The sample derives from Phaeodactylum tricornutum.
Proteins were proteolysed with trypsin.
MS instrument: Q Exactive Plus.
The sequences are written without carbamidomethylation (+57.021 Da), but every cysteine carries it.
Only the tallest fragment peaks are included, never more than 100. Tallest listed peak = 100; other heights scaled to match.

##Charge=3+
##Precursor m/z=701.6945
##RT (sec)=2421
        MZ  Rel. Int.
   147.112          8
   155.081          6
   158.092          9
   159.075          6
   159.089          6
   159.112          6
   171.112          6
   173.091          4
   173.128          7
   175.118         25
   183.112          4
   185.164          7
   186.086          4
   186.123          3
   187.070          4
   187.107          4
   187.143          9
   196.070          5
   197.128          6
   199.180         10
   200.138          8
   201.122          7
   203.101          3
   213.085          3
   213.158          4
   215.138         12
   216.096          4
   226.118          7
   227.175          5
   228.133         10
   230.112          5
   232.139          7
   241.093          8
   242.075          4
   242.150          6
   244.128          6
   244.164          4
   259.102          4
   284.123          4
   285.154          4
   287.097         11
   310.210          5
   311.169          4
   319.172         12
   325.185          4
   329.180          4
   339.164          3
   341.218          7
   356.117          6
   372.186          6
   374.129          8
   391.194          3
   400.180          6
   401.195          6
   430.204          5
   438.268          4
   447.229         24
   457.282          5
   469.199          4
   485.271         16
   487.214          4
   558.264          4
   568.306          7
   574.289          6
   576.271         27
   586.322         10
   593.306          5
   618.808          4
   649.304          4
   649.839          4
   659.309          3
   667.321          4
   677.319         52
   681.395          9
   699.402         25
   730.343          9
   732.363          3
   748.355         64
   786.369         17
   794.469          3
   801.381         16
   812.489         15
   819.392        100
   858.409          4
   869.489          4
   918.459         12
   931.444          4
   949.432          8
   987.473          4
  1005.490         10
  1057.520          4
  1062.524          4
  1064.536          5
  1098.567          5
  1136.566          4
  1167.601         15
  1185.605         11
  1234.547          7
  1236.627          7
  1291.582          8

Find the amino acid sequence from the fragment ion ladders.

From precursor m/z 701.6945 and charge 3+, the neutral mass comes to 2102.062 Da.

Series: y; read from: C-terminus; start: water plus a proton (19.018):
y1 175.118: +156.100 = R
y2 232.139: +57.021 = G
y3 319.172: +87.033 = S
y4 447.229: +128.057 = Q
y5 576.271: +129.042 = E
y6 677.319: +101.048 = T
y7 748.355: +71.036 = A
y8 819.392: +71.037 = A
y9 918.459: +99.067 = V
y10 1005.490: +87.031 = S
y(n) 1291.582: +286.092 = an unresolved gap
Taking the last y ion from MH+ leaves 811.49 = an unresolved gap

For the b series, read from the N-terminus and start from a proton (1.007):
b2 244.128: +243.121 = a gap that fits D + K, or G + W, or R + S (order open)
b(n) 372.186: +128.058 = a gap that fits Q, or A + G (order open)
b(n) 485.271: +113.085 = L/I
b(n) 586.322: +101.051 = T
b(n) 699.402: +113.080 = L/I
b(n) 812.489: +113.087 = L/I
b(n) 1098.567: +286.078 = an unresolved gap
b(n) 1185.605: +87.038 = S

Sequence with mass gaps: (243.121 Da)(128.058 Da)LTLL(286.078 Da)SVAATEQSGR. L = Leu or Ile.

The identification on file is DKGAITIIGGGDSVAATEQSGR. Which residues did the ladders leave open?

DK accounts for the 243.121 gap (calc. 243.122).
GA accounts for the 128.058 gap (calc. 128.059).
GGGD accounts for the 286.078 gap (calc. 286.091).
The whole peptide comes to 2102.060 Da, against 2102.062 measured.

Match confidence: 0.99
Peak labels:
155.08 AT-H2O internal
158.09 y(1)-NH3
159.11 SV-CO internal
171.11 IG internal
173.09 AT internal
175.12 y(1)
186.12 KG internal
187.11 SV internal
187.14 IT-CO internal
197.13 IT-H2O internal
199.18 II-CO internal
215.14 IT internal
216.10 QS internal
226.12 b(2)-H2O
227.18 II internal
228.13 IGG internal
232.14 y(2)
242.15 GAI internal
244.13 b(2)
284.12 b(3)-NH3
285.15 IGGG internal
287.10 GGGD internal
319.17 y(3)
329.18 SVAA internal
339.16 y(6)²⁺
341.22 IIGG internal
372.19 b(4)
401.20 y(8)-H2O²⁺
430.20 y(4)-NH3
447.23 y(4)
485.27 b(5)
558.26 y(5)-H2O
568.31 b(6)-H2O
576.27 y(5)
586.32 b(6)
593.31 b(13)²⁺
659.31 y(6)-H2O
677.32 y(6)
681.40 b(7)-H2O
699.40 b(7)
730.34 y(7)-H2O
748.36 y(7)
794.47 b(8)-H2O
801.38 y(8)-H2O
812.49 b(8)
819.39 y(8)
918.46 y(9)
987.47 y(10)-H2O
1005.49 y(10)
1098.57 b(12)
1167.60 b(13)-H2O
1185.61 b(13)
1291.58 y(14)